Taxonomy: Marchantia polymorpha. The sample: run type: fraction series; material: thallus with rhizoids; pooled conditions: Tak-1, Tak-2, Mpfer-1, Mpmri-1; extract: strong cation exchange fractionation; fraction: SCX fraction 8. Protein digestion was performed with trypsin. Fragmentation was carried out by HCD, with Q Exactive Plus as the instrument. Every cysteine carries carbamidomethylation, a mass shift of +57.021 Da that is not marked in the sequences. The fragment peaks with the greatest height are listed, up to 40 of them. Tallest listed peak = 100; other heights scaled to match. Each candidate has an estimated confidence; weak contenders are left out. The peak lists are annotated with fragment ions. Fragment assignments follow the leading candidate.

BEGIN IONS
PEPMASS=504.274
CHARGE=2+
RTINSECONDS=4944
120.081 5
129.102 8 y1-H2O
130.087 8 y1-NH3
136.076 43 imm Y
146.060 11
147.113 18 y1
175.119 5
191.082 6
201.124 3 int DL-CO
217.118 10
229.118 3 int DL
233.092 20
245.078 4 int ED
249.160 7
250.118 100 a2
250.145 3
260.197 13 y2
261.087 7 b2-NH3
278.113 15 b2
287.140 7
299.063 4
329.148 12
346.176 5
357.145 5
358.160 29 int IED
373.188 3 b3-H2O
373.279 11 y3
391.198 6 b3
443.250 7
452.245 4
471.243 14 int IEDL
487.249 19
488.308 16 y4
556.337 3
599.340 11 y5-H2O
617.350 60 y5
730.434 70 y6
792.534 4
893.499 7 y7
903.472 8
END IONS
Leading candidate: NYIEDLLK, confident, 99%
Modified residues: none
Calculated monoisotopic mass: 1006.5335 Da
Matched intensity: 76%
Bonds covered: 7 of 7
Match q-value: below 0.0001
From protein: COP9 signalosome complex subunit 2 (AXG93_3719s1030, A0A176VM67)
Position in protein: 342-349
Precursor neutral mass: 1006.533 Da
Order not fixed by the main ion series: none